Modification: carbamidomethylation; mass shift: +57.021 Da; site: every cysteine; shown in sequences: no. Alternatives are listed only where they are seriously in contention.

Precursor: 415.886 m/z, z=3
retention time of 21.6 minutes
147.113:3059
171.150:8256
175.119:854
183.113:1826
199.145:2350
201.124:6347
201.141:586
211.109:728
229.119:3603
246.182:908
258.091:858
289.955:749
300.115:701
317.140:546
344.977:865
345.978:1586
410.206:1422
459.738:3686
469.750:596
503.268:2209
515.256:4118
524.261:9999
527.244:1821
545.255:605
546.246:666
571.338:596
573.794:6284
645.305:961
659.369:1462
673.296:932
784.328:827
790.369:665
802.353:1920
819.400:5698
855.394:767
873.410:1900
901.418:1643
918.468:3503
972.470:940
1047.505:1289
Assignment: VVEVCRPCVK [99%]
PTMs: only the fixed ones; Chemical formula: C52H92N16O15S2; Calculated mass: 1244.6369 Da; Matched intensity: 76%; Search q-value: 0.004; Observed mass: 1244.636 Da
Fragment assignments:
147.113:3059 "y(1)"
171.150:8256 "a(2)"
175.119:854 "?"
183.113:1826 "?"
199.145:2350 "b(2)"
201.124:6347 "int(VE-CO)"
201.141:586 "?"
211.109:728 "int(VE-H2O)"
229.119:3603 "int(VE)"
246.182:908 "y(2)"
258.091:858 "int(PC)"
289.955:749 "?"
300.115:701 "?"
317.140:546 "int(CR)"
344.977:865 "?"
345.978:1586 "?"
410.206:1422 "y(6)++"
459.738:3686 "y(7)++"
469.750:596 "?"
503.268:2209 "y(4)"
515.256:4118 "y(8)-H2O++"
524.261:9999 "y(8)++"
527.244:1821 "?"
545.255:605 "int(EVCR)"
546.246:666 "?"
571.338:596 "?"
573.794:6284 "y(9)++"
645.305:961 "?"
659.369:1462 "y(5)"
673.296:932 "?"
784.328:827 "?"
790.369:665 "?"
802.353:1920 "?"
819.400:5698 "y(6)"
855.394:767 "?"
873.410:1900 "?"
901.418:1643 "?"
918.468:3503 "y(7)"
972.470:940 "?"
1047.505:1289 "y(8)"

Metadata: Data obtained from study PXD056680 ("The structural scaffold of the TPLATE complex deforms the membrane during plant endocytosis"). Organism of origin: Arabidopsis thaliana. Enzyme: trypsin.